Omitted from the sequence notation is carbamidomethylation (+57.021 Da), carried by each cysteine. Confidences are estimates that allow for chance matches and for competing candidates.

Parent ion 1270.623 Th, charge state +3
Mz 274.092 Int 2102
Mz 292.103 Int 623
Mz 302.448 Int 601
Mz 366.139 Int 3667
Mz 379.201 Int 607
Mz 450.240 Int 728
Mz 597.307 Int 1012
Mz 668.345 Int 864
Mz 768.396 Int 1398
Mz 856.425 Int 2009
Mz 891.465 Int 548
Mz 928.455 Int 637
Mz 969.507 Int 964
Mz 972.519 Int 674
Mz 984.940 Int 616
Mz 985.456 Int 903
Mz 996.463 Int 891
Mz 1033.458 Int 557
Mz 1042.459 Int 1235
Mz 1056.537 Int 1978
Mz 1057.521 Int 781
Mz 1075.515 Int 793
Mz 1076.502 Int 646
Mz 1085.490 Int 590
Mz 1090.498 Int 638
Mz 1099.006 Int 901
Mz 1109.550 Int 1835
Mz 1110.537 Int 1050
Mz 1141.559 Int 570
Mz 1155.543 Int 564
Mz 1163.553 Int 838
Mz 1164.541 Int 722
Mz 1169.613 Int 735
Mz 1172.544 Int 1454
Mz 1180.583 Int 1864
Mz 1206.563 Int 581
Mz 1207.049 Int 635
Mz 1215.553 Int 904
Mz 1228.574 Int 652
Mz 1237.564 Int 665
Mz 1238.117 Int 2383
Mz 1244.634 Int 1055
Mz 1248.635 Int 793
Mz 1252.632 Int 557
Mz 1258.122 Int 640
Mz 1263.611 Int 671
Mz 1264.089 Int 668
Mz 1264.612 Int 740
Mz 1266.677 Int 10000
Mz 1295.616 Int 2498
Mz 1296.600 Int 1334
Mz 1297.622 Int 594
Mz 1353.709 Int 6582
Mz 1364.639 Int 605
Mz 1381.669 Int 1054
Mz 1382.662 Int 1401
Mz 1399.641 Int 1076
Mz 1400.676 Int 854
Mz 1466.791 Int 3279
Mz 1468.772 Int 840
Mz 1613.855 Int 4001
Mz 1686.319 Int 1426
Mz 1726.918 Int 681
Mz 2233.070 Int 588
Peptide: FATTFYQHLADSKNDNDN(+0.98)IFLSPLSISTAFAMTK
Confidence: 60%
Could also be: FATTFYQHLADSKNDN(+0.98)DNIFLSPLSISTAFAMTK, 15%; FATTFYQHLADSKN(+0.98)DNDNIFLSPLSISTAFAMTK, 15%
The doubt is over which residue is modified.
Protein match: Antithrombin-III (SERPINC1, P01008)
Residues: 90-123
Protein's organism: Homo sapiens
Assigned peaks, taking the likeliest candidate: y(3)+ at 379.201, y(4)+ at 450.240, y(5)+ at 597.307, y(6)+ at 668.345, y(8)+ at 856.425, y(9)+ at 969.507, y(10)+ at 1056.537, y(11)+ at 1169.613, y(12)+ at 1266.677, y(13)+ at 1353.709, y(14)+ at 1466.791, y(15)+ at 1613.855, y(16)+ at 1726.918, y(23)++ at 1258.122, b(8)+ at 996.463, b(9)+ at 1109.550, b(10)+ at 1180.583, b(11)+ at 1295.616, b(12)+ at 1382.662, b(17)++ at 984.940, b(18)++ at 1042.459, b(19)++ at 1099.006, b(20)++ at 1172.544, y(21)-H2O++ at 1141.559, y(30)-H2O++ at 1686.319, b(10)-NH3+ at 1163.553, b(12)-H2O+ at 1364.639, b(18)-H2O++ at 1033.458, b(19)-NH3++ at 1090.498, b(22)-NH3++ at 1264.089, precursor-H2O+++ at 1264.612

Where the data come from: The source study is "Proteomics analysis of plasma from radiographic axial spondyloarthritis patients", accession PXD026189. Sample species: Homo sapiens. Recorded for this sample: material: depleted plasma; treatment: adalimumab; clinical group: axial spondyloarthritis, non-responder. Protein digestion was performed with trypsin. Spectra were acquired on Q Exactive HF.